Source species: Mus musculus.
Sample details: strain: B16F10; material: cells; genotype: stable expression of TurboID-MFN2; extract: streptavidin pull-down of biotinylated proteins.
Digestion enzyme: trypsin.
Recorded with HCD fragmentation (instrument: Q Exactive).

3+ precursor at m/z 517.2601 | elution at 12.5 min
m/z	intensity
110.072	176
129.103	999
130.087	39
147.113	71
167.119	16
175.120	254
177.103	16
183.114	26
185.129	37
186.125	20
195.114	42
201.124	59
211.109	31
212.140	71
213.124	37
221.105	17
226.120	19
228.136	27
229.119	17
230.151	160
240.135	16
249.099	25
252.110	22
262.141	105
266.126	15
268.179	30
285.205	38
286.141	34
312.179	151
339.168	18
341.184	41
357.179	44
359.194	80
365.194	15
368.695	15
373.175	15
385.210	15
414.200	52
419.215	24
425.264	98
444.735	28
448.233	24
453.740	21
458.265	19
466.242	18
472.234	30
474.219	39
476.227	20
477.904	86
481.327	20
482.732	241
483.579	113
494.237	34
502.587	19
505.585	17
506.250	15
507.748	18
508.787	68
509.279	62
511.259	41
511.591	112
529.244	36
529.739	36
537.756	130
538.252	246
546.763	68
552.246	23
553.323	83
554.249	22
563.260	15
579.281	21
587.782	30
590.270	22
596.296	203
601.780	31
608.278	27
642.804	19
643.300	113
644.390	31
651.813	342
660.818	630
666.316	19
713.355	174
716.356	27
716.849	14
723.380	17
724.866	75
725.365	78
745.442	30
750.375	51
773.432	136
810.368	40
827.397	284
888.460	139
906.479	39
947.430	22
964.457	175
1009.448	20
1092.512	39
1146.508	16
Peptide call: TKEVQHNC[Carbamidomethyl]QLHR [0.99]
Modifications: carbamidomethylation on C8
Formula: C63H104N24O20S
Matched intensity: 60%
Bond coverage: 11 of 11
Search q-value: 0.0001
Organism: Mus musculus
Observed mass: 1548.758 Da
Residues the ladder does not order: none
Peak labels: y10^2 (660.818), y10-H2O^2 (651.813), y6 (827.397), y1 (175.120), y8-NH3^2 (538.252), y7^2 (482.732), y9^2 (596.296), immonium H (110.072), y7 (964.457), y5 (713.355), b2 (230.151), y2 (312.179), y11^3 (483.579), p-NH3^3 (511.591), y3 (425.264), y4 (553.323), b3 (359.194), y11^2 M+1 (725.365), y11^2 (724.866), b2-H2O (212.140), y8^2 (546.763), int EV-CO (201.124), y6^2 (414.200), y5^2 (357.179), b3-H2O (341.184), p-H2O^3 (511.259), y6-NH3 (810.368), y8 (1092.512), y7-NH3^2 (474.219), b2-NH3 (213.124), int EVQH (494.237), int EV-H2O (211.109), y9-NH3^2 (587.782), int VQ (228.136), y11-NH3^2 (716.356), b7^2 (419.215), y7-NH3 (947.430), int HN (252.110), b4 (458.265), int EV (229.119), b6 (723.380), int VQH (365.194), b9^2 (563.260), int QH (266.126)